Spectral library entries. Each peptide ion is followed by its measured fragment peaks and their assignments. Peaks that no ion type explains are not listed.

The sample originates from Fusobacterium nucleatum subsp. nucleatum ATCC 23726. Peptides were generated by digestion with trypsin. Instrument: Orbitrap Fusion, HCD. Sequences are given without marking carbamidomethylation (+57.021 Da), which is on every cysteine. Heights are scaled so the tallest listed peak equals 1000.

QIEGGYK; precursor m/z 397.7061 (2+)
86.097|471 = Imm-L/I
101.071|120 = a1
102.055|261 = Imm-E
129.102|603 = y1-H2O
130.086|464 = y1-NH3
136.076|1000 = Imm-Y
147.113|567 = y1
169.061|65 = internal EG-H2O
187.072|35 = internal EG
214.155|141 = a2
224.140|220 = b2-H2O
225.124|65 = b2-NH3
244.093|86 = internal EGG
292.166|45 = y2-H2O
310.177|156 = y2
353.183|70 = b3-H2O
367.198|113 = y3
388.701|60 = parent-H2O++
410.205|64 = b4-H2O
424.220|328 = y4
467.226|209 = b5-H2O
535.252|201 = y5-H2O
553.264|212 = y5
Est. probability: 99%

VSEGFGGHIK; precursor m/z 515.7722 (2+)
101.107|50 = Imm-K
102.055|64 = Imm-E
110.071|185 = Imm-H
120.081|86 = Imm-F
129.102|1000 = y1-H2O
130.086|188 = y1-NH3
147.113|339 = y1
159.113|150 = a2
169.097|66 = b2-H2O
187.108|105 = b2
252.110|60 = internal GGH
260.197|297 = y2
274.104|129 = internal SEG
454.278|49 = y4
511.299|158 = y5
658.369|67 = y6
715.391|236 = y7
826.421|54 = y8-H2O
844.435|100 = y8
931.466|182 = y9
Est. probability: 99%

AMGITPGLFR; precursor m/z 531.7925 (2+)
104.053|74 = Imm-M
120.081|321 = Imm-F
175.090|557 = a2
175.119|276 = y1
203.085|303 = b2
256.130|79 = internal TPG
260.107|387 = b3
268.166|72 = internal PGL
272.161|90 = internal GIT
295.177|148 = y5++
305.162|65 = y2-NH3
492.294|103 = y4
572.321|161 = y5-NH3
589.347|883 = y5
690.395|701 = y6
860.501|1000 = y8
Est. probability: 99%

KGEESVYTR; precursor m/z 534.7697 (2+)
136.076|65 = Imm-Y
158.092|32 = y1-NH3
159.076|31 = internal GE-CO
168.113|28 = b2-H2O
169.097|62 = b2-NH3
175.119|168 = y1
186.124|50 = b2
187.071|44 = internal GE
259.140|49 = y2-NH3
265.118|30 = internal YT
276.166|32 = y2
297.156|39 = b3-H2O
298.140|38 = b3-NH3
315.166|45 = b3
422.205|69 = y3-NH3
427.183|32 = b4-NH3
439.230|111 = y3
444.209|25 = b4
525.765|43 = parent-H2O++
526.259|133 = parent-NH3++
538.300|82 = y4
625.331|312 = y5
630.311|26 = b6
736.364|30 = y6-H2O
754.374|229 = y6
883.417|243 = y7
922.429|58 = y8-H2O
923.419|37 = y8-NH3
940.439|1000 = y8
Est. probability: 99%